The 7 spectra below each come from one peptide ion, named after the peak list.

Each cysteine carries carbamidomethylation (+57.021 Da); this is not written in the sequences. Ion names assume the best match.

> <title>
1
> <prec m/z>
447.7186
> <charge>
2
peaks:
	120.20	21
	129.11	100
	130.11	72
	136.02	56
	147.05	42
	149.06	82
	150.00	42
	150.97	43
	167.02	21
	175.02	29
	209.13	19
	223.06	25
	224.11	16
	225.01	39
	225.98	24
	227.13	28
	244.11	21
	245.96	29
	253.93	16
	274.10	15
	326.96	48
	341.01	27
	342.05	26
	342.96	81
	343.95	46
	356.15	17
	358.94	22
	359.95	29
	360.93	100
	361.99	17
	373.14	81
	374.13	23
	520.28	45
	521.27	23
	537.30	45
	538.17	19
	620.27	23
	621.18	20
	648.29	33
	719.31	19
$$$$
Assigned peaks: 120.20 is imm. F, 175.02 is y1+, 227.13 is b2-NH3+, 244.11 is b2+, 274.10 is y2+, 356.15 is b3-NH3+, 373.14 is b3+, 374.13 is b3+ isotope, 520.28 is b4+
What it could be: {"QDEFTVR": 0.98}
Formula: C38H59N11O14 | Theoretical neutral mass: 893.4243 Da | Precursor mass error: -1.8 ppm | Protein: Pleckstrin homology and RhoGEF domain containing G4 (Plekhg4, A0A8I5ZTC9) | Neutral mass: 893.423 Da

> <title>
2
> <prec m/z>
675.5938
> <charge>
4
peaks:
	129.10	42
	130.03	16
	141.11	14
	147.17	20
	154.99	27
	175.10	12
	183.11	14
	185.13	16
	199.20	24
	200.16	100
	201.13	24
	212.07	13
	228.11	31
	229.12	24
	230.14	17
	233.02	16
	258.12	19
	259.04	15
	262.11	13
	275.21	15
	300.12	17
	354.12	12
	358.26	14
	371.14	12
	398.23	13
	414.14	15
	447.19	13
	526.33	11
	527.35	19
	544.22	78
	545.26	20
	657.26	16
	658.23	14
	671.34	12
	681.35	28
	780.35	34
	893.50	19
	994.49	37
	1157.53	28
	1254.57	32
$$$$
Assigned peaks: 129.10 is y1-H2O+, 147.17 is y1+, 200.16 is a2+, 228.11 is b2+, 258.12 is y2-NH3+, 275.21 is y2+, 414.14 is b4+, 447.19 is y4+, 526.33 is y5-H2O+, 527.35 is b5+, 544.22 is y5+, 545.26 is y5+ isotope, 657.26 is y6+, 671.34 is precursor-H2O++++
What it could be: {"NIADLMTQAGVEELDAENKIPTAQK": 0.90}
Formula: C114H191N31O42S | Theoretical neutral mass: 2698.3484 Da | Precursor mass error: -0.8 ppm | Protein: Heat shock factor-binding protein 1 (Hsbp1, Q8K3X8) | Neutral mass: 2698.346 Da

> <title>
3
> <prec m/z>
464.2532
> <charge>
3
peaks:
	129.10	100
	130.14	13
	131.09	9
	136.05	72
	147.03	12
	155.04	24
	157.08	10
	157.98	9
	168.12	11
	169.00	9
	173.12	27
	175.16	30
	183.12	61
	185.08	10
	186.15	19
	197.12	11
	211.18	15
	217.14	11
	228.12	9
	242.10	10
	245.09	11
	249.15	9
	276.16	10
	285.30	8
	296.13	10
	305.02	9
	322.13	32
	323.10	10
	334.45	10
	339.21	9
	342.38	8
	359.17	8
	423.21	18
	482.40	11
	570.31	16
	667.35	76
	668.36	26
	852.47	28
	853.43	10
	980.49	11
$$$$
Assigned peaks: 157.08 is y1-H2O+, 173.12 is a2+, 175.16 is y1+, 183.12 is b2-H2O+, 276.16 is y2+, 334.45 is y5++, 423.21 is y3+, 570.31 is y4+, 667.35 is y5+, 668.36 is y5+ isotope, 852.47 is y7+, 853.43 is y7+ isotope, 980.49 is y8+
What it could be: {"EAPLQGKPFFTR": 0.99}
Formula: C65H99N17O17 | Theoretical neutral mass: 1389.7405 Da | Precursor mass error: -1.9 ppm | Protein: Membrane-associated guanylate kinase, WW and PDZ domain-containing protein 1 (Magi1, Q4L1J4) | Neutral mass: 1389.738 Da

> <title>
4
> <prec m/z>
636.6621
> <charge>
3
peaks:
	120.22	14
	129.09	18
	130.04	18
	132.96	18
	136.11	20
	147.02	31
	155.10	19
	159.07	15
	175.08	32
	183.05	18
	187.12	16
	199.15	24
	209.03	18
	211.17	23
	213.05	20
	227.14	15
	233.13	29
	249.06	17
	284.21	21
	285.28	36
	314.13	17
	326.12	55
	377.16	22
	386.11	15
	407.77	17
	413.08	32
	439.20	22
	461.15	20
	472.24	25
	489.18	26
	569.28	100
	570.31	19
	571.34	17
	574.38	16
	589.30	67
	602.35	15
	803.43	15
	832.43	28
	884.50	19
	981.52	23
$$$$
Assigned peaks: 136.11 is imm. Y, 175.08 is y1+, 183.05 is a2+, 211.17 is b2+, 285.28 is y5++, 439.20 is b4+, 472.24 is y4+, 569.28 is y5+, 570.31 is y5+ isotope, 602.35 is b5+, 884.50 is y8+, 981.52 is y9+
What it could be: {"LPVEYPLDPGEEPPTVR": 0.99}
Formula: C87H134N20O28 | Theoretical neutral mass: 1906.9676 Da | Precursor mass error: -1.7 ppm | Neutral mass: 1906.964 Da

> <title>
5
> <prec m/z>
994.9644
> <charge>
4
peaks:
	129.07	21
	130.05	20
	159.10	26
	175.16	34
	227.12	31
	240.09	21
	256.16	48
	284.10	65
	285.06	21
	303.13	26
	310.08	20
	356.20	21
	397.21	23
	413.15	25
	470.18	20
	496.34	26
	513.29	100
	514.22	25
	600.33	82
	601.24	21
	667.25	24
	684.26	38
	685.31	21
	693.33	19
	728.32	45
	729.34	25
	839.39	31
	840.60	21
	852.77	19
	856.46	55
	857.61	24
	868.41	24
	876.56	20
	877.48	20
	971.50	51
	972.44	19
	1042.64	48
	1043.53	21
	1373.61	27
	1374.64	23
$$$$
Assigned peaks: 159.10 is imm. W, 175.16 is y1+, 240.09 is b2-H2O+, 303.13 is y2+, 496.34 is y4-NH3+, 513.29 is y4+, 514.22 is y4+ isotope, 600.33 is y5+, 601.24 is y5+ isotope, 667.25 is b6-NH3+, 684.26 is b6+, 685.31 is b6+ isotope, 728.32 is y6+, 729.34 is y6+ isotope, 839.39 is b16++ or y7-NH3+, 856.46 is y7+, 857.61 is y7+ isotope, 971.50 is y8+, 972.44 is y8+ isotope, 1042.64 is y9+, 1043.53 is y9+ isotope, 1373.61 is y12+, 1374.64 is y12+ isotope
What it could be: {"EKEAPEPLVEEGSQGPEGESQPWLTDDADQQSPLQR": 0.90}
Formula: C168H258N46O66 | Theoretical neutral mass: 3975.8246 Da | Precursor mass error: +1.0 ppm | Neutral mass: 3975.828 Da

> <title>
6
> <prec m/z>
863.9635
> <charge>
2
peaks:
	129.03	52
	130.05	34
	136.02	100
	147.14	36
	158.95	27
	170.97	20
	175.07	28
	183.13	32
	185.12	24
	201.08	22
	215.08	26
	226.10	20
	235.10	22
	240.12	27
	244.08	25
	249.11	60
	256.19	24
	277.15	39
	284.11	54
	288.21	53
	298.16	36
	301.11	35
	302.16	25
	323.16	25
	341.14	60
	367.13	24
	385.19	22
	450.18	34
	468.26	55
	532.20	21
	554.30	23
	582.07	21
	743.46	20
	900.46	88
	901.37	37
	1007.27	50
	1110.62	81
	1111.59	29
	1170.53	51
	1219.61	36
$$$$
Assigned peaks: 129.03 is y1-H2O+, 147.14 is y1+, 170.97 is b2-H2O+, 301.11 is y3+, 385.19 is b4-H2O+, 532.20 is y6+, 900.46 is y10+, 901.37 is y10+ isotope, 1110.62 is y12+, 1111.59 is y12+ isotope
What it could be: {"STLTTLPLPAAEGSSPGK": 0.90}
Formula: C75H127N19O27 | Theoretical neutral mass: 1725.9149 Da | Precursor mass error: -1.4 ppm | Protein: Macrophage immunometabolism regulator (Macir, A6JR86) | Neutral mass: 1725.912 Da

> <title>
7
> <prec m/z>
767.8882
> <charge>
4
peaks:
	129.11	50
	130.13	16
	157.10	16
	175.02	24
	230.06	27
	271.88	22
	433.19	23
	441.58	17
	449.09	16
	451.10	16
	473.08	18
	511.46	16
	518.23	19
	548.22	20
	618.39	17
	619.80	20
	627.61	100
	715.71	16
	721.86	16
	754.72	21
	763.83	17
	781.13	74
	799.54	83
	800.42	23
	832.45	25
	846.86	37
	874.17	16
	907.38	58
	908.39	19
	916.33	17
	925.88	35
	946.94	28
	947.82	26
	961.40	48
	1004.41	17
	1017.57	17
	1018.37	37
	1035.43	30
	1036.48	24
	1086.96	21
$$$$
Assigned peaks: 129.11 is a1+, 157.10 is y1-H2O+, 175.02 is y1+, 433.19 is y3+, 518.23 is y8++, 548.22 is y4+, 627.61 is b12++, 781.13 is b15++, 846.86 is b16++, 907.38 is y7+, 925.88 is b18++, 961.40 is b19++, 1017.57 is b20++, 1018.37 is y8-NH3+, 1035.43 is y8+, 1036.48 is y8+ isotope, 1086.96 is y20++
What it could be: {"RAVSEVVRPASTPPIMASAIKDEDDEER": 0.99}
Formula: C128H214N38O47S | Theoretical neutral mass: 3067.5244 Da | Precursor mass error: -0.2 ppm | Protein: SRC kinase signaling inhibitor 1 (Srcin1, Q9QXY2) | Neutral mass: 3067.524 Da

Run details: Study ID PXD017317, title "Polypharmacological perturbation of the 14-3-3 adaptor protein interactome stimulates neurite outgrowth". organism=Rattus norvegicus. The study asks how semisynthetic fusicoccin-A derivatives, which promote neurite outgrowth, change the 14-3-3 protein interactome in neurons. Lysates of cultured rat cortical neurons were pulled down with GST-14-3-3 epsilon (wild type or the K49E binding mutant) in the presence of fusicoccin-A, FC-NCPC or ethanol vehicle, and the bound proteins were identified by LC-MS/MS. Protease used: trypsin. Run on Orbitrap Fusion. Fragment m/z values are accurate only to about 0.5.